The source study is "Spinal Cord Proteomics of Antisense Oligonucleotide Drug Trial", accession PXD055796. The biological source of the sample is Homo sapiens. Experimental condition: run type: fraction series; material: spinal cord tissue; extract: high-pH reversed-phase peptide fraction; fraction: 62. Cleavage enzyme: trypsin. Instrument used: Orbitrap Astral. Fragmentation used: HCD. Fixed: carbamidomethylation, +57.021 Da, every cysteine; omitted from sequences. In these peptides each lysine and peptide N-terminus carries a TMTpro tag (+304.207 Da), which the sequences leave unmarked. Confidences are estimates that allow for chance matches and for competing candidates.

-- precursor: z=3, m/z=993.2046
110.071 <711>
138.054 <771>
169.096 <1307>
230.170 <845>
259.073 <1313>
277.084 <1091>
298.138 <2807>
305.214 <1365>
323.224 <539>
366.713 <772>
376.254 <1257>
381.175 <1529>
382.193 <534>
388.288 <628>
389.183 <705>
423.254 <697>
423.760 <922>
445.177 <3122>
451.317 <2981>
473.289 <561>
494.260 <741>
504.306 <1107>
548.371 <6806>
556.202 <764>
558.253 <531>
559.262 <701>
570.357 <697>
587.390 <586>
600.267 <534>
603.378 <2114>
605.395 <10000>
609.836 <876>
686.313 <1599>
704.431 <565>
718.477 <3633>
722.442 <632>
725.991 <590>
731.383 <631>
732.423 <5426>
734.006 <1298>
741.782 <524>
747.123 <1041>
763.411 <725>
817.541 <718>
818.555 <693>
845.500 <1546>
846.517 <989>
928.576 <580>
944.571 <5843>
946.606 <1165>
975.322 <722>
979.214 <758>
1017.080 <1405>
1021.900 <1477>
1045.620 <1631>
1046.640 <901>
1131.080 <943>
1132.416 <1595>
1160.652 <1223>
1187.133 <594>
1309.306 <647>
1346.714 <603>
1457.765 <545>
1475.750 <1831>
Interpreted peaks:
ion	m/z
y3	605.395
y2	548.371
b6	944.571
b4	732.423
y4	718.477
int. PAEM(+15.99)	445.177
y1	451.317
int. EPA	298.138
b3	603.378
b11	1475.750
b7	1045.620
int. PAEM(+15.99)IQ	686.313
b5	845.500
tag ion	305.214
int. EM(+15.99)-H2O	259.073
int. PA	169.096
b1	376.254
b8	1160.652
b2	504.306
int. EM(+15.99)	277.084
y5	817.541
int. M(+15.99)IQ	389.183
b10	1346.714
y6-NH3	928.576
b11-H2O	1457.765
Likeliest peptide: AQVEIVTDGEEPAEM(+15.99)IQVLGPK - 80%; or AQVEIVTDGEEP(+15.99)AEMIQVLGPK - 20%
Measured neutral mass: 2976.592 Da